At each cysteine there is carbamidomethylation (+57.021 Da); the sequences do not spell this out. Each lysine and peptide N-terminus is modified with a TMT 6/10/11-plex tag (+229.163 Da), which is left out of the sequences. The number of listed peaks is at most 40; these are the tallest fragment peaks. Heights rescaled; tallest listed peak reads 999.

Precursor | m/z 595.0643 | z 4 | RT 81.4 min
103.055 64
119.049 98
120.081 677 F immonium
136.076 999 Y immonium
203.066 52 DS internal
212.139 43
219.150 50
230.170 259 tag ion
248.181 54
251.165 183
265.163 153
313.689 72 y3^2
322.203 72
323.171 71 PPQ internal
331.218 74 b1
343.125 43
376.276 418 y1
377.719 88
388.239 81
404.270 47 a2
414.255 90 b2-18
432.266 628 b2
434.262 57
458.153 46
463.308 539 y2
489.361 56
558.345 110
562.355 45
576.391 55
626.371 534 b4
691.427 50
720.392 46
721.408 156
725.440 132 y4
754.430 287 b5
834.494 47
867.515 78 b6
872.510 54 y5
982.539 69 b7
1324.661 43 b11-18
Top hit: TTPPQLDSDGTYFVYSK (0.99)
Modifications: only the fixed ones | Chemical formula: C103[13C]8H167N21[15N]2O34 | Backbone bonds with an ion: 11 of 16
Probable co-eluting peptide: NTLYLQMNSLK (3+), giving 489.361 -> y2, 558.345 -> b3, 576.391 -> y3, 721.408 -> b4, 834.494 -> b5

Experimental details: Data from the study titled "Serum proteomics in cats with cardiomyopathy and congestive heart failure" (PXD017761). The sample comes from Felis catus. Sample details: material: serum. The peptides result from digestion with trypsin. Instrument = Q Exactive.